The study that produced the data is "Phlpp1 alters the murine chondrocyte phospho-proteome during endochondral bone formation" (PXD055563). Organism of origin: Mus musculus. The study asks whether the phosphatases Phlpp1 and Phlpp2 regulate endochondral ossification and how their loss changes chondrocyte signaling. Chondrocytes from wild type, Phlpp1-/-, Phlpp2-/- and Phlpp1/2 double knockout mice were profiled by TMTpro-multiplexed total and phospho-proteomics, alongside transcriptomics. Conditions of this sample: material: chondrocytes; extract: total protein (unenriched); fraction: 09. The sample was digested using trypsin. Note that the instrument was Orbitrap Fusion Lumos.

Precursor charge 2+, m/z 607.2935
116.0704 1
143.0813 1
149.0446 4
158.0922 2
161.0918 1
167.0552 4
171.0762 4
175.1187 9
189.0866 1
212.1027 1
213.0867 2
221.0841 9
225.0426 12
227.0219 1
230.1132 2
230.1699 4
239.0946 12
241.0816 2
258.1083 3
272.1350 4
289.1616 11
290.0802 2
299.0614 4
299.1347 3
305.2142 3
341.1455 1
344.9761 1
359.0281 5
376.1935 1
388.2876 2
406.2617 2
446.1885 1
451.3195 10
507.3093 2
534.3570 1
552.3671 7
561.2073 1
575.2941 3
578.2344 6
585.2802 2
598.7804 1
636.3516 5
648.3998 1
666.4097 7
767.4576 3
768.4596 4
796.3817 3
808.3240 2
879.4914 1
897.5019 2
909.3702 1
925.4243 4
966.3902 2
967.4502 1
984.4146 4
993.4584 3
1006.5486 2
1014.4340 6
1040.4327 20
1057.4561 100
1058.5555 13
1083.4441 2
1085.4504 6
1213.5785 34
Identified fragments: y1 +R = 175.1187 | y2 +N = 289.1616 | y4 +C[Carbamidomethyl]E = 578.2344 | y6 +TE = 808.3240 | b1 +[TMTpro]-T = 406.2617 | b2 +T = 507.3093 | b3 +E = 636.3516 | b4 +C[Carbamidomethyl] = 796.3817 | b5 +E = 925.4243 | y1-NH3 = 158.0922 | y2-NH3 = 272.1350 | y4-NH3 = 561.2073 | precursor-NH3^2+ = 598.7804 | precursor = 1213.5785 | whole tag = 305.2142
Matches:
- [TMTpro]-TTEC[Carbamidomethyl]ENR	85%
- none of these	15%
Mods: a TMTpro tag on the N-terminus and carbamidomethylation on C4
Elemental formula: C41[13C]7H81N13[15N]2O19S
Calculated monoisotopic mass: 1212.5729 Da
Precursor mass error: -0.4 ppm
Matched intensity: 24%
Backbone bonds with an ion: 6 of 6
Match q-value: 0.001
Species: Mus musculus